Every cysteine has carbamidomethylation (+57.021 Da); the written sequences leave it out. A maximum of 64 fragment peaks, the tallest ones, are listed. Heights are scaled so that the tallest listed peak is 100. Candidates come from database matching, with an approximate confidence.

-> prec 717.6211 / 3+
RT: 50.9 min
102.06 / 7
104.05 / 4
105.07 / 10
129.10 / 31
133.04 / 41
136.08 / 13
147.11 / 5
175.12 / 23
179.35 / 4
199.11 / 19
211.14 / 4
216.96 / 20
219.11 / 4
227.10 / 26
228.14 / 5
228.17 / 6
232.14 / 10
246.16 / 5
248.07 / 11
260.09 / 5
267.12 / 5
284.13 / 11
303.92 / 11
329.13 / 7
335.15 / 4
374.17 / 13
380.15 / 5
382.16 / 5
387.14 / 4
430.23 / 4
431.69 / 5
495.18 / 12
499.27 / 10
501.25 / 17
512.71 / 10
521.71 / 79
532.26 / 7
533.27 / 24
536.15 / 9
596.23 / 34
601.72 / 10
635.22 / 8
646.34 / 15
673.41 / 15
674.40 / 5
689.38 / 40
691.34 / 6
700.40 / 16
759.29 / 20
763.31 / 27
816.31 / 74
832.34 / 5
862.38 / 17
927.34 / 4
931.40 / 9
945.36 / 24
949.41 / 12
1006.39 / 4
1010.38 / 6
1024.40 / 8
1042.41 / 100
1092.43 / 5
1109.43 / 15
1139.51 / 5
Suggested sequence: VKCDMEVSCPEGYTCCR
Conf.: 0.99
Alternative assignments: nothing close
Modifications: only the fixed ones; Chemical formula: C84H135N25O31S5; Theoretical neutral mass: 2149.8359 Da; Intensity explained: 67%; Bond coverage: 12 of 16; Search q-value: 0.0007; From protein: Progranulin (Grn, P28798); Position in protein: 280-296; Taxon: Mus musculus; Specificity: one end was not made by the enzyme; Residues whose order the peaks leave open: V1-K2, C3-E6
Peaks accounted for: 102.06 E immonium, 104.05 M immonium, 133.04 C(cam) immonium, 136.08 Y immonium, 175.12 y1, 199.11 int. PE-CO, 211.14 b2-NH3, 227.10 int. PE, 228.17 b2, 248.07 int. SC, 284.13 int. PEG, 335.15 y2, 380.15 y5++, 382.16 b6++, 387.14 int. CPE, 431.69 b7++, 495.18 y3, 512.71 y8-H2O++, 521.71 y8++, 536.15 int. CDME, 596.23 y4, 601.72 y9++, 759.29 y5, 763.31 b6, 816.31 y6, 862.38 b7, 927.34 y7-H2O, 931.40 b8-H2O, 945.36 y7, 949.41 b8, 1024.40 y8-H2O, 1042.41 y8, 1109.43 b9

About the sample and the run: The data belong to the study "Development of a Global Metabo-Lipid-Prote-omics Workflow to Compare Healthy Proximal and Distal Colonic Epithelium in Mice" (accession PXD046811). Organism: Mus musculus. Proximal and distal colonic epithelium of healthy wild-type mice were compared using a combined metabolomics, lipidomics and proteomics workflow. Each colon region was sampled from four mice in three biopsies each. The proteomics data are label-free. Sample details: genotype: wild type; health: healthy. Proteins were digested with trypsin. Precursors were fragmented using HCD; instrument: Q Exactive HF-X.